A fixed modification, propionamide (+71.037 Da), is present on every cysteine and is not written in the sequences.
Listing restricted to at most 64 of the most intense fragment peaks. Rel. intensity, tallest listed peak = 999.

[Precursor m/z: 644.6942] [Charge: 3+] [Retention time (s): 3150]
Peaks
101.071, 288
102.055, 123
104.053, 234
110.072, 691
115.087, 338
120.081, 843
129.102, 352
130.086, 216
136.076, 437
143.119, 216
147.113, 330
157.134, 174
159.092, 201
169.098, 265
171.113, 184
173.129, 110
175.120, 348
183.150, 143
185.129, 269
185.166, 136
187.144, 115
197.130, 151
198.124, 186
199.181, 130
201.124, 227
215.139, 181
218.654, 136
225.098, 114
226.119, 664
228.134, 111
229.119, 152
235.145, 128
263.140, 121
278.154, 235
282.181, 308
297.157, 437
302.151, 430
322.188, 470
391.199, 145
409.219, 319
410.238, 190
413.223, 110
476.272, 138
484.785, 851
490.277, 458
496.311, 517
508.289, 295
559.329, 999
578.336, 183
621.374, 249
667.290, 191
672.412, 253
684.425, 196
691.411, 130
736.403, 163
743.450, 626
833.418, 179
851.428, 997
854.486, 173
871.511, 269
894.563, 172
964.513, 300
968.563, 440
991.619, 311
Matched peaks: y5 559.329; b8 851.428; y9²⁺ 484.785; immonium H 110.072; internal PQ 226.119; y7 743.450; b3 322.188; b5-H2O 490.277; y9 968.563; internal PQA 297.157; y1-H2O 129.102; y1 147.113; b4 409.219; internal ALP 282.181; b9 964.513; b5 508.289; immonium Q 101.071; y8 871.511; b2 185.129; internal PA 169.098; y6 672.412; b6 621.374; y2 278.154; immonium M 104.053; internal LD-CO 201.124; y1-NH3 130.086; internal IPQA 410.238; internal PQ-CO 198.124; b8-H2O 833.418; a2 157.134; y8-NH3 854.486; b7 736.403; internal LD 229.119; y9-NH3²⁺ 476.272; internal HS 225.098; internal PALM 413.223
Putative peptide: ALHSVLDDIPQALPALMK
Conf.: near certain
Mass error: +3.0 ppm | Bonds covered: 14 of 17 | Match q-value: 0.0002 | Order not fixed by the main ion series: A1-L2, P14-L16

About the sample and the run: The enzyme used for digestion was trypsin. Instrument for these spectra: Q Exactive.